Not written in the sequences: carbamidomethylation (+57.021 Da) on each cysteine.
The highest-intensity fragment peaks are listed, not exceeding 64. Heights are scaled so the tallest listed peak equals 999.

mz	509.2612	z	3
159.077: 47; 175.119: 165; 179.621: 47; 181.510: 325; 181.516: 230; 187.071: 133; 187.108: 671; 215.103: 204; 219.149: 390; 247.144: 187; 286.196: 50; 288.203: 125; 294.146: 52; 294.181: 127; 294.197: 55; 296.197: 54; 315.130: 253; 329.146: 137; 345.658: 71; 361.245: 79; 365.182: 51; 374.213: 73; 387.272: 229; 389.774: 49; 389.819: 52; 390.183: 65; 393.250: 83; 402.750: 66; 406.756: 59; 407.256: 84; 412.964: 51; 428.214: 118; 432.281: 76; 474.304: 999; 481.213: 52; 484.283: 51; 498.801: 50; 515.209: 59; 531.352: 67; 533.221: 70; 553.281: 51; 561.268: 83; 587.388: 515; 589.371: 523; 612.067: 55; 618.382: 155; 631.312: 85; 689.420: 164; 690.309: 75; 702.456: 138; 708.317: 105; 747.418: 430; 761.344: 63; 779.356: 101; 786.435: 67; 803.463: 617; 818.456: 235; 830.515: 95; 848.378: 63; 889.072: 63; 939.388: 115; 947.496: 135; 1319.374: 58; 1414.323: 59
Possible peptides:
1. FVSSGTEACLSVLR (secure, 99%)
Chemical formula: C65H108N18O22S
Calculated monoisotopic mass: 1524.7606 Da
Precursor error: +0.7 ppm
Share of listed intensity explained: 50%
Bonds covered: 9 of 13
Protein match: Glutamate-1-semialdehyde 2,1-aminomutase, chloroplastic (GSA, Q39566)
Neutral mass: 1524.762 Da
Residues whose order the peaks leave open: F1-V2, S3-T6
Fragment annotation: y1 (175.12); y2 (288.20); y3 (387.27); y4 (474.30); y5 (587.39); y5(2+) (294.20); y6 (747.42); y6(2+) (374.21); y7 (818.46); y8 (947.50); b2 (247.14); b7 (708.32); b8 (779.36); b9 (939.39); y12-18(2+) (631.31); b6-18 (561.27); b7-18 (690.31); b8-18 (761.34); a2 (219.15); int(GT) (159.08); int(VS) (187.11)

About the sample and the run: Source organism: Chlamydomonas reinhardtii. Sample details: strain: CC-4422 (dhc1b-3, mt+); genotype: dhc1b-3 temperature-sensitive dynein-2 heavy chain mutant; material: cilia; treatment: 34 °C for 10 hours, in situ DSSO cross-linking; medium: Tris-acetate-phosphate (TAP); extract: DSSO cross-linked peptides, size exclusion chromatography fraction; fraction: SEC B12. For digestion, trypsin was used. Run on Orbitrap Eclipse.